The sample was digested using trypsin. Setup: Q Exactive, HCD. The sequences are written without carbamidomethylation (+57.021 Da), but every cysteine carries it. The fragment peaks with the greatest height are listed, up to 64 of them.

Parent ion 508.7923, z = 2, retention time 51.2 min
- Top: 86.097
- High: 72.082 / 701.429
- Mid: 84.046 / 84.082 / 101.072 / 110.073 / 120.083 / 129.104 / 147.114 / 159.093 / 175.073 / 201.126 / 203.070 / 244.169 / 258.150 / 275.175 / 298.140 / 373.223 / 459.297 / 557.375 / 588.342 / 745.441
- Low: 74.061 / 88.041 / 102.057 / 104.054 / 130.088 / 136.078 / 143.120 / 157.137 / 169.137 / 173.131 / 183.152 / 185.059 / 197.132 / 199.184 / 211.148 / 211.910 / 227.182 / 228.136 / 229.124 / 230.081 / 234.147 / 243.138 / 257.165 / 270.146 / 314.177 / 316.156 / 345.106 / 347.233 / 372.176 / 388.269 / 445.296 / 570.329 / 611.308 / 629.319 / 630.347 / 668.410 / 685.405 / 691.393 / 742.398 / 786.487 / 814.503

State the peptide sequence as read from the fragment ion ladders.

From precursor m/z 508.7923 and charge 2+, the neutral mass comes to 1015.570 Da.

Reading from the C-terminal end, the y series starts at water plus a proton (19.018):
y1 147.114: +128.096 = K
y2 275.175: +128.061 = Q
y4 459.297: +184.122 = maybe A + L/I; order not shown
y5 588.342: +129.045 = E
y6 701.429: +113.087 = L/I
y7 814.503: +113.074 = L/I
Gap between the last y ion and the whole peptide (MH+): 202.07 = maybe A + M, or D + S; order not shown

b series | from N-terminus | start H+ (1.007):
b2 203.070: +202.063 = maybe A + M, or D + S; order not shown
b3 316.156: +113.086 = L/I
b(n) 629.319: +313.163 = an unassigned stretch
b(n) 742.398: +113.079 = L/I
MH+ minus water minus the last b ion: 256.17 = maybe K + Q; order not shown

Joining the ladders at b 629.319 and y 459.297: 71.03 = A

Result: <gap 202.063>LLEALQK, incomplete where a mass is shown. L stands for leucine or isoleucine, which have the same mass.

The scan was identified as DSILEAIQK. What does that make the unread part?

DS accounts for the 202.063 gap (calc. 202.059).
Its calculated mass is 1015.555 Da, and the precursor gives 1015.570.

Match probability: 0.99
Annotation: {"84.046": "immonium E-H2O", "84.082": "immonium K-NH3", "86.097": "immonium L/I", "88.041": "a1", "101.072": "immonium Q", "102.057": "immonium E", "129.104": "y1-H2O", "130.088": "y1-NH3", "147.114": "y1", "173.131": "internal SI-CO", "175.073": "a2", "185.059": "b2-H2O", "201.126": "internal SI", "203.070": "b2", "243.138": "internal LE", "257.165": "y2-H2O", "258.150": "y2-NH3", "275.175": "y2", "298.140": "b3-H2O", "314.177": "internal LEA", "316.156": "b3", "459.297": "y4", "570.329": "y5-H2O", "588.342": "y5", "611.308": "b6-H2O", "629.319": "b6", "701.429": "y6", "742.398": "b7", "814.503": "y7"}